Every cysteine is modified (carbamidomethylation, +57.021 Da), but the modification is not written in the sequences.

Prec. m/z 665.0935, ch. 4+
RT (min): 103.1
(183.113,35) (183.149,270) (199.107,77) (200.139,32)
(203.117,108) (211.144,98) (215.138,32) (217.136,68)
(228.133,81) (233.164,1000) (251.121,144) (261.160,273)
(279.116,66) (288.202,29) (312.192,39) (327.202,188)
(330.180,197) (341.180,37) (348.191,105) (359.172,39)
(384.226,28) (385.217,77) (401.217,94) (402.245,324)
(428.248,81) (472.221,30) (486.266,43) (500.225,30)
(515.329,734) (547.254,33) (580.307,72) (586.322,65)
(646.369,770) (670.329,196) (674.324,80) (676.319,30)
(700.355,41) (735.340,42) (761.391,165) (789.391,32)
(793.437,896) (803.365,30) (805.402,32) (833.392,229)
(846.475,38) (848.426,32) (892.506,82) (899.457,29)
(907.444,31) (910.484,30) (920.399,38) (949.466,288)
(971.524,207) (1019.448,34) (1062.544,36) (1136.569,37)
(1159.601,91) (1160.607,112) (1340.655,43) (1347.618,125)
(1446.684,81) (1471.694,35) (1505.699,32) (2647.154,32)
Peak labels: 288.202: y(2) | 402.245: y(3) | 515.329: y(4) | 646.369: y(5) | 793.437: y(6) | 892.506: y(7) | 1136.569: y(9) | 1340.655: y(11) | 1471.694: y(12) | 261.160: b(2) | 348.191: b(3) | 846.475: b(8) | 761.391: b(14) 2+ | 385.217: y(3)-NH3 | 330.180: b(3)-H2O | 401.217: b(4)-H2O | 233.164: a(2) | 199.107: int. PT | 200.139: int. IN-CO | 228.133: int. IN | 251.121: int. FM-CO | 279.116: int. FM | 327.202: int. PTK | 341.180: int. PDK | 359.172: int. MIN | 428.248: int. PTKT | 472.221: int. PDKM
Putative IDs:
#1 FISAPTKTPDKMGFDEVFMINLR, 99%
Mods: none
Molecular formula: C121H189N29O34S2
Theoretical neutral mass: 2656.3393 Da
Matched intensity: 67%
Bond coverage: 12 of 22
Taxon: Homo sapiens
Neutral mass: 2656.345 Da
Residues the ladder does not order: F1-I2, A4-T8, P9-K11, G13-F14, D15-E16, L22-R23

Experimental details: The sample was prepared from Homo sapiens. Peptides were produced with trypsin as the protease. Fragmentation: HCD.